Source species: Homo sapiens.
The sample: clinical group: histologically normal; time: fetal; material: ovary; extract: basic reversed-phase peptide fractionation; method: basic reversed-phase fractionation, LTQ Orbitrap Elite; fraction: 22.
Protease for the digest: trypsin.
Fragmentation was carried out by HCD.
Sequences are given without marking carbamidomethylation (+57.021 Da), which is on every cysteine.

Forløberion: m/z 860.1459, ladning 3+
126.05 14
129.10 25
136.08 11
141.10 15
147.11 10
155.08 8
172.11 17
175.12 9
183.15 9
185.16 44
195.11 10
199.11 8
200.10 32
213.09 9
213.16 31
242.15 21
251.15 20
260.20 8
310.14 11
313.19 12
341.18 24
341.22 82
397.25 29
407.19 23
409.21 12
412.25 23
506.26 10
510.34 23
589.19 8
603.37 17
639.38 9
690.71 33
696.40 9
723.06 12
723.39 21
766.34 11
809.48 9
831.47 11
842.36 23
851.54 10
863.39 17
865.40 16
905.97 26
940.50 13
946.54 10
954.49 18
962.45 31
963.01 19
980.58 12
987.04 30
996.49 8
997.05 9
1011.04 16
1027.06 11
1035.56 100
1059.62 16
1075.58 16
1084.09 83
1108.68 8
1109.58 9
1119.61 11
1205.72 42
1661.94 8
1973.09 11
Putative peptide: VLQAPPPDVGNGEVPKELVELHLK
P(correct): 99%
Competing matches: -
Chemical formula: C117H192N30O35
Precursor mass error: -0.3 ppm
Intensity explained: 65%
Taxon: Homo sapiens
Precursor neutral mass: 2577.416 Da
Identified fragments:
ion	m/z
y1-H2O	129.10
y1	147.11
internal-QA-CO	172.11
a2	185.16
internal-PP	195.11
internal-QA	200.10
internal-PD	213.09
b2	213.16
internal-LQ	242.15
internal-LH	251.15
y2	260.20
internal-PPD	310.14
internal-LQA	313.19
b3	341.22
y3	397.25
internal-PPPD	407.19
internal-PPDV	409.21
b4	412.25
internal-PPPDV	506.26
y4	510.34
y10++	603.37
y5	639.38
internal-PKELVE	696.40
y15++	831.47
y7	851.54
y8	980.58
y18++	987.04
y19-NH3++	1027.06
y19++	1035.56
y20-NH3++	1075.58
y20++	1084.09
y9	1108.68
y21++	1119.61
y10	1205.72